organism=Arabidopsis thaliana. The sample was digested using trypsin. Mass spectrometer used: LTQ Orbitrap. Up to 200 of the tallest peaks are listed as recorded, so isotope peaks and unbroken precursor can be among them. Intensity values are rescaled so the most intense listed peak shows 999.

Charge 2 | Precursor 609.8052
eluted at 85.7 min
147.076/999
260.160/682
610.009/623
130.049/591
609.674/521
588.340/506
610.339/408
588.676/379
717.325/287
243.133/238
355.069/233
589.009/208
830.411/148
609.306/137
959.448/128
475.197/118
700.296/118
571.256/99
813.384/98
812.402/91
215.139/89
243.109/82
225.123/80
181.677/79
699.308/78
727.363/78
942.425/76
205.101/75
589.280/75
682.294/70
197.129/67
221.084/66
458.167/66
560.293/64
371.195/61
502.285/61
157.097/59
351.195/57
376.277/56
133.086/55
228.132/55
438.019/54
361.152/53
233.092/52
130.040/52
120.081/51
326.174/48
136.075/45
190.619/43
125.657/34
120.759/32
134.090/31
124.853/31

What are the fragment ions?
y1 = 147.076, y2 = 260.160, y4 = 502.285, b2 = 233.092, b3 = 361.152, b4 = 475.197, b6 = 717.325, b7 = 830.411, b8 = 959.448, y1-NH3 = 130.049, y2-NH3 = 243.133, y3-H2O = 371.195, b4-NH3 = 458.167, b5-NH3 = 571.256, b6-H2O = 699.308, b6-NH3 = 700.296, b7-H2O = 812.402, b7-NH3 = 813.384, b8-NH3 = 942.425, a2 = 205.101, int(NL) = 228.132, int(QN) = 243.109

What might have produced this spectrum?
TMQNLEIELQ (prob. 99%)